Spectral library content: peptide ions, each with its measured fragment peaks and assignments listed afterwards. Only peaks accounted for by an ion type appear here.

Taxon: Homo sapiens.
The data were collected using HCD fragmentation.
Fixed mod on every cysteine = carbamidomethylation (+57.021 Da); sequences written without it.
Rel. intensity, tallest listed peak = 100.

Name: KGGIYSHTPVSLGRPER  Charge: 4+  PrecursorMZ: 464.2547
(110.072,66)[imm(H)] (136.076,35)[imm(Y)] (169.097,9)[b2-NH3] (169.133,28)[internal PV-CO] (175.119,41)[y1] (197.129,9)[internal PV] (225.098,21)[internal SH] (228.135,11)[internal GGI] (239.114,11)[internal HT] (372.192,11)[b7^2]
(391.199,9)[internal GGIY] (401.217,16)[y3] (407.729,19)[y7^2] (457.264,17)[y8^2] (505.790,100)[y9^2] (556.314,22)[y10^2] (597.314,11)[y5-NH3] (606.324,10)[b6] (615.839,16)[y11-H2O^2] (668.364,9)[y12^2]
(797.426,19)[y7-NH3]
Confidence in the match: 99%